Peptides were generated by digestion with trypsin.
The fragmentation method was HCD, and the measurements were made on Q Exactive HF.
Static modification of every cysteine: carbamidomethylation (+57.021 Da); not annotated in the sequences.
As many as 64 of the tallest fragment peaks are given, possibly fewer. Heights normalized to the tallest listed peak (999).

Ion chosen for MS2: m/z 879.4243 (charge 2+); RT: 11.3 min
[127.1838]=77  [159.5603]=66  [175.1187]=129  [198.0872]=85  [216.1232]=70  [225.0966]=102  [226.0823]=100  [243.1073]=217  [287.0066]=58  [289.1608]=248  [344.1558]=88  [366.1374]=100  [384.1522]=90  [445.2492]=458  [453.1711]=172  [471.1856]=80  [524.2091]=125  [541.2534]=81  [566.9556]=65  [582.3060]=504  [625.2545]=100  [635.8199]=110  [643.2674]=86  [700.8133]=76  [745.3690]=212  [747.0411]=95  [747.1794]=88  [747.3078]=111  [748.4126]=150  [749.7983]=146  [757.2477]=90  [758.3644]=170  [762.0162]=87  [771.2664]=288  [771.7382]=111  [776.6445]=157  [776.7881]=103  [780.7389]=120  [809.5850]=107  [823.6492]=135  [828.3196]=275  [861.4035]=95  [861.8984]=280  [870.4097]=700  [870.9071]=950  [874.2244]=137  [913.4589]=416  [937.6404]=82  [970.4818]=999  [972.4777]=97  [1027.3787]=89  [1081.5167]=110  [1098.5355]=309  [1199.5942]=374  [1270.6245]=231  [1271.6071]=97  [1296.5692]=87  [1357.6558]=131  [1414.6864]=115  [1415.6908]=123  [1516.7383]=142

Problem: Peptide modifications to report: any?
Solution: None.

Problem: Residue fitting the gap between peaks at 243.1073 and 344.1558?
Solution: Gap 101.0485: threonine (T), residue mass 101.0477.

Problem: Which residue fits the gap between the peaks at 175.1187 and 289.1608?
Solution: The spacing of 114.0421 matches asparagine (N), whose residue mass is 114.0429.

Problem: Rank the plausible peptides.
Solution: QNTGSATQGPAYHGVNR
Reliability: very likely
Alternative assignments: none

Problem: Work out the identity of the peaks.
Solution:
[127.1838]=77 [?]  [159.5603]=66 [?]  [175.1187]=129 [y1]  [198.0872]=85 [?]  [216.1232]=70 [?]  [225.0966]=102 [b2-H2O]  [226.0823]=100 [b2-NH3]  [243.1073]=217 [b2]  [287.0066]=58 [?]  [289.1608]=248 [y2]  [344.1558]=88 [b3]  [366.1374]=100 [?]  [384.1522]=90 [b4-NH3]  [445.2492]=458 [y4]  [453.1711]=172 [?]  [471.1856]=80 [b5-NH3]  [524.2091]=125 [?]  [541.2534]=81 [y10-NH3^2+]  [566.9556]=65 [?]  [582.3060]=504 [y5]  [625.2545]=100 [?]  [635.8199]=110 [y12^2+]  [643.2674]=86 [b7-NH3]  [700.8133]=76 [?]  [745.3690]=212 [y6]  [747.0411]=95 [?]  [747.1794]=88 [?]  [747.3078]=111 [?]  [748.4126]=150 [?]  [749.7983]=146 [?]  [757.2477]=90 [?]  [758.3644]=170 [y15^2+]  [762.0162]=87 [?]  [771.2664]=288 [?]  [771.7382]=111 [?]  [776.6445]=157 [?]  [776.7881]=103 [?]  [780.7389]=120 [?]  [809.5850]=107 [?]  [823.6492]=135 [?]  [828.3196]=275 [?]  [861.4035]=95 [?]  [861.8984]=280 [?]  [870.4097]=700 [precursor-H2O^2+]  [870.9071]=950 [precursor-NH3^2+]  [874.2244]=137 [?]  [913.4589]=416 [y8]  [937.6404]=82 [?]  [970.4818]=999 [y9]  [972.4777]=97 [?]  [1027.3787]=89 [?]  [1081.5167]=110 [y10-NH3]  [1098.5355]=309 [y10]  [1199.5942]=374 [y11]  [1270.6245]=231 [y12]  [1271.6071]=97 [?]  [1296.5692]=87 [b13-NH3]  [1357.6558]=131 [y13]  [1414.6864]=115 [y14]  [1415.6908]=123 [y14 iso1]  [1516.7383]=142 [?]